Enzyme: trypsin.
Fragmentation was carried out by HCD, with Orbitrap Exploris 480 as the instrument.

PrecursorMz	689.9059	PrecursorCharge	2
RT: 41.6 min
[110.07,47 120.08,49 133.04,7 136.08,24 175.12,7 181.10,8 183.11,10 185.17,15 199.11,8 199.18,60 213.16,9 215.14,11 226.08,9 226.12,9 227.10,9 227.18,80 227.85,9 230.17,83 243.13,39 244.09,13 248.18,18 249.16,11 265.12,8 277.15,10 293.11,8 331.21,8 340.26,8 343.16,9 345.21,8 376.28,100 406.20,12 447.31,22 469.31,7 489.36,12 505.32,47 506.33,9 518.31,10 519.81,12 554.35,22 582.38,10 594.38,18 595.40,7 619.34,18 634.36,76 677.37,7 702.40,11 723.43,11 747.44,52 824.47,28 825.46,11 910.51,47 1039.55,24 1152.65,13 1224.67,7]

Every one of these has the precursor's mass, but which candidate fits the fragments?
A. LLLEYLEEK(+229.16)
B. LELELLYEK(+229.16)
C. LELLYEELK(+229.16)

The answer is LLLEYLEEK(+229.16), option A. Matched b and y ions per candidate: 9 for A, 3 for B and 6 for C.

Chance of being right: 99%
Annotated peaks:
136.08: imm Y
199.18: a2+
215.14: internal-LE-CO
227.18: b2+
230.17: intact tag
243.13: internal-LE
249.16: internal-YL-CO
265.12: internal-EY-CO
277.15: internal-YL
293.11: internal-EY
340.26: b3+
376.28: y1+
406.20: internal-LEY
469.31: b4+
505.32: y2+
634.36: y3+
747.44: y4+
910.51: y5+
1039.55: y6+